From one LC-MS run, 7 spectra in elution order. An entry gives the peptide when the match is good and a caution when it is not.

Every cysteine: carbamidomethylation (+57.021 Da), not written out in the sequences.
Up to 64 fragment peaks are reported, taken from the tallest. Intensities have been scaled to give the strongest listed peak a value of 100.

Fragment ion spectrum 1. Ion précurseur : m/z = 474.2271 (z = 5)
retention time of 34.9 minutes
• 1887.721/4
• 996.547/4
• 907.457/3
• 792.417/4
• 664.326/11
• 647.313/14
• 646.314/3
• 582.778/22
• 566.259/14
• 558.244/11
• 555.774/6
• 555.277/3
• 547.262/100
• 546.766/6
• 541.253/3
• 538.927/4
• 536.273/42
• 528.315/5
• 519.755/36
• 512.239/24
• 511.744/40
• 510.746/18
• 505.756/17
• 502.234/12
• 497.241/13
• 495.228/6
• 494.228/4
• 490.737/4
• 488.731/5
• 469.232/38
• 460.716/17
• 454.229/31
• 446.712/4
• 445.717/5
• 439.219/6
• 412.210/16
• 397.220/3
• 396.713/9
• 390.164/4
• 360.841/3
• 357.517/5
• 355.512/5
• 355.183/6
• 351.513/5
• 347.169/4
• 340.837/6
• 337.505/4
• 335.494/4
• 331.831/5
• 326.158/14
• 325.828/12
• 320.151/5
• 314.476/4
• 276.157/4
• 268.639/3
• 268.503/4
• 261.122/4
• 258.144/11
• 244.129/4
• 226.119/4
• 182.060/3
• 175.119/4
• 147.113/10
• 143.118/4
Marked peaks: y1 = 147.113; y2 = 276.157; y3 = 439.219; y4 = 536.273; y4(2+) = 268.639; y5 = 664.326; y6 = 792.417; y6(2+) = 396.713; y7 = 907.457; y7(2+) = 454.229; y8(2+) = 511.744; y9(2+) = 547.262; y10(2+) = 582.778; y2-18 = 258.144; y5-18 = 646.314; y5-17 = 647.313; y7-17(2+) = 445.717; internal-QP = 226.119; internal-DK = 244.129; internal-PY = 261.122; internal-PYE = 390.164
Best match: KKLGEMWNN[+0.9840]TAADDKQPYEK
Estimated confidence: uncertain, 40%
Runners-up: KKLGEMWN[+0.9840]NTAADDKQPYEK, uncertain, 40%; KKLGEMWNNTAADDKQPYEK with an M+1 precursor, outside chance, 10%

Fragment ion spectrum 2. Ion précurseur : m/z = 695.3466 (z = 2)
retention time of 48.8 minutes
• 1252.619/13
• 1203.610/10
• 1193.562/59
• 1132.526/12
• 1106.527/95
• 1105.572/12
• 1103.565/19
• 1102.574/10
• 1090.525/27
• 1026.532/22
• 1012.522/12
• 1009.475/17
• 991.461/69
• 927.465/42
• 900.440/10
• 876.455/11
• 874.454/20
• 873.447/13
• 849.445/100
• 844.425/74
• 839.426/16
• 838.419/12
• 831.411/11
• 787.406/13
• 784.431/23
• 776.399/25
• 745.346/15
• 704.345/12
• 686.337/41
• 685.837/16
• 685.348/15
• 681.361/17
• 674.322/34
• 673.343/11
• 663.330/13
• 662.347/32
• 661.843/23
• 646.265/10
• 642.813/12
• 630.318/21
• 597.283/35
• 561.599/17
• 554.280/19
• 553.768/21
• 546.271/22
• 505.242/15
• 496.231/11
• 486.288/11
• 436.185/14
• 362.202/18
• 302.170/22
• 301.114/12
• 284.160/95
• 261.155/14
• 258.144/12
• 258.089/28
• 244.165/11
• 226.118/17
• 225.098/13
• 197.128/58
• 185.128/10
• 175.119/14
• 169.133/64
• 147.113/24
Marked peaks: y1 = 147.113; y2 = 261.155; y3 = 362.202; y6 = 681.361; y8 = 849.445; y9 = 1009.475; y9(2+) = 505.242; y10 = 1106.527; y10(2+) = 553.768; y11 = 1193.562; y11(2+) = 597.283; b2 = 197.128; b3 = 284.160; y9-18 = 991.461; y9-18(2+) = 496.231; a2 = 169.133; precursor-18(2+) = 686.337; internal-PAG = 226.118; internal-PC = 258.089; internal-PCPAGY = 646.265
Best match: PVSPCPAGYVTNK
Estimated confidence: secure, 99%
Monoisotopic mass: 1388.6758 Da
Order not shown by the fragments: P1-V2, P6-A7, G8-V10
Another precursor seems to contribute: STLVM[+15.9949]GIQQENR [z=2] - y1 = 175.119; b3 = 302.170; y5 = 674.322; y6 = 787.406; y7 = 844.425; y9 = 1090.525; y10 = 1203.610

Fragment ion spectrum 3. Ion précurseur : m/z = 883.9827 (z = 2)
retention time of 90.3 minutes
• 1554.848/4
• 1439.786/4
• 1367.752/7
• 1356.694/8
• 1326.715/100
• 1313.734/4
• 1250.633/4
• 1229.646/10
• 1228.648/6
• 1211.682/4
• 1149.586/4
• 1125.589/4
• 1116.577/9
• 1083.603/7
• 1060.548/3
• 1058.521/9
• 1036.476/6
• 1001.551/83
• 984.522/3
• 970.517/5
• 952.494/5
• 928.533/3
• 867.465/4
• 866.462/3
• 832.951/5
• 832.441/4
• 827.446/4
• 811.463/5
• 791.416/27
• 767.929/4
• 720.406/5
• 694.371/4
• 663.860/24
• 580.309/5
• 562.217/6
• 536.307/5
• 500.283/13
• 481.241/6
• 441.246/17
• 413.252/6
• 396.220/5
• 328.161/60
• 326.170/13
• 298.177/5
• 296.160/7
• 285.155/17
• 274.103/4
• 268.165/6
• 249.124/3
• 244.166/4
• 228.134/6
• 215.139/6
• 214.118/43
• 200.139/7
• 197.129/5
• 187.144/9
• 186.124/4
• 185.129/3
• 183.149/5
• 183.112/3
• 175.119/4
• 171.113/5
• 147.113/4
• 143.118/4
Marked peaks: y4 = 500.283; y7 = 791.416; y9 = 1001.551; y10 = 1116.577; y12 = 1326.715; y12(2+) = 663.860; y13 = 1439.786; y13(2+) = 720.406; b2 = 214.118; b3 = 328.161; b4 = 441.246; y9-17 = 984.522; a2 = 186.124; a4 = 413.252; internal-NI-28 = 200.139; internal-NI = 228.134; internal-LPG = 268.165; internal-PLD = 326.170; internal-PLDPL = 536.307
Best match: [+43.0058]-AVNIPLDPLPGHPLRD
Estimated confidence: secure, 99%
Monoisotopic mass: 1765.9475 Da
Order not shown by the fragments: A1-V2, P5-L6, P8-L9, P10-H12, P13-D16

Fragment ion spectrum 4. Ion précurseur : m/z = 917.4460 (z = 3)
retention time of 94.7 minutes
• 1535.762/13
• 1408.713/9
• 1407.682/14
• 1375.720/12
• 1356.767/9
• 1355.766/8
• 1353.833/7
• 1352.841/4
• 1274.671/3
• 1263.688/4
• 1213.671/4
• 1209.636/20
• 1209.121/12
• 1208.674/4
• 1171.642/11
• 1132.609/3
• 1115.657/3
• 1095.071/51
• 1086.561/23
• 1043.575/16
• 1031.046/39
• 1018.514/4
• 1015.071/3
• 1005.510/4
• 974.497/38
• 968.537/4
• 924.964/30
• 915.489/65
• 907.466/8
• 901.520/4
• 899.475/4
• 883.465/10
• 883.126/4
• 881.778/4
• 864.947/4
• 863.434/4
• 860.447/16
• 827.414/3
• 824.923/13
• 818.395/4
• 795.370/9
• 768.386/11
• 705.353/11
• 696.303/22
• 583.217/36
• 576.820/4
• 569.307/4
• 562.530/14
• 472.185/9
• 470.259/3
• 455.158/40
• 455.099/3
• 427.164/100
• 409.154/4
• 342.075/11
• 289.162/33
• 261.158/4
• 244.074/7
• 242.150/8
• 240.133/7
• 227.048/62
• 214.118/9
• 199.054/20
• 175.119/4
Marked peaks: y1 = 175.119; y2 = 289.162; y6 = 705.353; y8 = 915.489; y9 = 1043.575; y10 = 1171.642; y12 = 1375.720; y13 = 1535.762; y13(2+) = 768.386; y14(2+) = 824.923; y15(2+) = 860.447; y16(2+) = 924.964; y17(2+) = 974.497; y18(2+) = 1031.046; y19(2+) = 1095.071; y21(2+) = 1209.121; y19-17(2+) = 1086.561; internal-IQ = 242.150; internal-DIQL = 470.259
Best match: [+42.0106]-CMDIQLVEALCGFQKPISTLDNR
Estimated confidence: secure, 99%
Monoisotopic mass: 2749.3237 Da
Order not shown by the fragments: C1-M2, D3-I4, G12-F13, P16-I17, S18-D21

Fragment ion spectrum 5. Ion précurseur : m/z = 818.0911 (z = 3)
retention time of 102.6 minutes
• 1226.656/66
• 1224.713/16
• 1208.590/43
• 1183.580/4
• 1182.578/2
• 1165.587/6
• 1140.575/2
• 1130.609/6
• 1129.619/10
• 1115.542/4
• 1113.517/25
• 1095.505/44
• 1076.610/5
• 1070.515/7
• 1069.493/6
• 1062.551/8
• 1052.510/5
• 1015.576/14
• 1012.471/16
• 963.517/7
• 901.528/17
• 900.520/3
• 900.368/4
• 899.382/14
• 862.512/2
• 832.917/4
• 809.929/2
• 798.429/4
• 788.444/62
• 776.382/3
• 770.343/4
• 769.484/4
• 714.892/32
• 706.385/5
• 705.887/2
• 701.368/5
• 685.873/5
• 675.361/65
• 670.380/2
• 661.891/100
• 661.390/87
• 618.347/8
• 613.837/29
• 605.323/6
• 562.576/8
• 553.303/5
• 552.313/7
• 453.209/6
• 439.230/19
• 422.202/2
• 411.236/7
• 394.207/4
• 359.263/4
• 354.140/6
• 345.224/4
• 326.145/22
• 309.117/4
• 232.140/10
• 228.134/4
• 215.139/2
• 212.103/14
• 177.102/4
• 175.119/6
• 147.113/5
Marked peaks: y1 = 175.119; y2 = 232.140; y3 = 345.224; y5 = 618.347; y6 = 675.361; y7 = 788.444; y8 = 901.528; y9 = 1015.576; y10 = 1129.619; y11 = 1226.656; y11(2+) = 613.837; y12(2+) = 670.380; b7 = 770.343; b8 = 899.382; b9 = 1012.471; b10 = 1113.517; b14(2+) = 776.382; b15(2+) = 832.917; y11-17(2+) = 605.323; b10-18 = 1095.505; b11-18 = 1208.590; internal-PN = 212.103; internal-LT = 215.139; internal-NL = 228.134; internal-PNN = 326.145; internal-IPNN = 439.230; internal-PNNLI = 552.313
Best match: [+43.0058]-ASTQTTHELTIPNNLIGCIIGR
Estimated confidence: secure, 99%
Monoisotopic mass: 2451.2540 Da
Order not shown by the fragments: A1-H7, C18-I19

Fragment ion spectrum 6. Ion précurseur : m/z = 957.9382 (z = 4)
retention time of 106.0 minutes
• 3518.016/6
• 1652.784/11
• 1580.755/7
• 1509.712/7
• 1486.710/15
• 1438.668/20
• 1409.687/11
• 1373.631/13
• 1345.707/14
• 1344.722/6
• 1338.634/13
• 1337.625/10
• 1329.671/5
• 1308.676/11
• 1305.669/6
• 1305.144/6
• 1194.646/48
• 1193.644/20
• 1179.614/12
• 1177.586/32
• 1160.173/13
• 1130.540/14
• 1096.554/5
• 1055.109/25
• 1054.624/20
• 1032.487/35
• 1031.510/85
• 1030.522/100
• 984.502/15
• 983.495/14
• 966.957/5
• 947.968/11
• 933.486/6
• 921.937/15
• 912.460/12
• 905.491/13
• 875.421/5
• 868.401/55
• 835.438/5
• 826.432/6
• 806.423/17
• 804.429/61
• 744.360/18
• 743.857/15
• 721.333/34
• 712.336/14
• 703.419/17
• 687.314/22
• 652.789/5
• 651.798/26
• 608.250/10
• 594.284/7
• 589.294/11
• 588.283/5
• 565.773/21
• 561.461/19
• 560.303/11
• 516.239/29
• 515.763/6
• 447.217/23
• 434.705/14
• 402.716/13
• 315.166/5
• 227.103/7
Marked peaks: y4 = 447.217; y5 = 560.303; y7 = 804.429; y7(2+) = 402.716; y8 = 933.486; y9 = 1030.522; y9(2+) = 515.763; y10 = 1177.586; y10(2+) = 589.294; y11 = 1337.625; y12 = 1438.668; y13 = 1509.712; y14 = 1580.755; y3-18 = 315.166; y11 iso1 = 1338.634
Best match: GKMMIM[+15.9949]GCIFYVGDAICTIAAATCFPEPFINEGK
Estimated confidence: outside chance, 35%
Runners-up: GKMM[+15.9949]IMGCIFYVGDAICTIAAATCFPEPFINEGK, outside chance, 30%; GKM[+15.9949]MIMGCIFYVGDAICTIAAATCFPEPFINEGK, outside chance, 25%

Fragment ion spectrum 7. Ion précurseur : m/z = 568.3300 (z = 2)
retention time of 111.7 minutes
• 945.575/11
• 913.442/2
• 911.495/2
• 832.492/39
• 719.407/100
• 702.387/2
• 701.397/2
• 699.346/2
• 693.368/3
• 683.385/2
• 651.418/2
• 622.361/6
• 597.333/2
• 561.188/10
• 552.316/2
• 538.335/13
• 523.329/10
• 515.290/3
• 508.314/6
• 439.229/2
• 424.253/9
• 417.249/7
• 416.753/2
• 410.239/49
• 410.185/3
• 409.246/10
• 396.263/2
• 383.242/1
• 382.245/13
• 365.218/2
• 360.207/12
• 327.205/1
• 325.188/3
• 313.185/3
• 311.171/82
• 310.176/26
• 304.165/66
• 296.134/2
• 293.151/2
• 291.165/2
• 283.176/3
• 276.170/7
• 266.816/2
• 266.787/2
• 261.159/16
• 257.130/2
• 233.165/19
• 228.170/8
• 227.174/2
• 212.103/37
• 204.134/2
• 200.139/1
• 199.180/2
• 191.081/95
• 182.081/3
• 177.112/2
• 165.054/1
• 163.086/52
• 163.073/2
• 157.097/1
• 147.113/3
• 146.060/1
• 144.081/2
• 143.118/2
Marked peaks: y1 = 182.081; y2 = 310.176; y3 = 409.246; y4 = 508.314; y5 = 622.361; y6 = 719.407; y6(2+) = 360.207; y7 = 832.492; y7(2+) = 416.753; y8 = 945.575; b1 = 191.081; b2 = 304.165; b3 = 417.249; y2-17 = 293.151; y6-17 = 702.387; a1 = 163.086; a2 = 276.170; internal-II-28 = 199.180; internal-PN = 212.103; internal-II = 227.174; internal-VK = 228.170; internal-PNV = 311.171; internal-NVV = 313.185; internal-IPN = 325.188; internal-PNVV = 410.239; internal-IPNV = 424.253; internal-PNVVK = 538.335
Best match: [+43.0058]-FIIPNVVKY
Estimated confidence: secure, 99%
Monoisotopic mass: 1134.6437 Da
Order not shown by the fragments: none

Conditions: Derived from Homo sapiens. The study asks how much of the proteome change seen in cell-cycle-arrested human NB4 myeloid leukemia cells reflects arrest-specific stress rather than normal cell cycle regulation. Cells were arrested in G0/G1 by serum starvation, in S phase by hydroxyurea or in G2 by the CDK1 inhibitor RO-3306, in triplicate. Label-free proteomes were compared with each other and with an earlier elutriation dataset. Recorded for this sample: strain: NB4; material: cells; medium: RPMI-1640; method: label-free nanoLC-MS/MS, Q Exactive, Top10 HCD. The peptide ions were fragmented by HCD.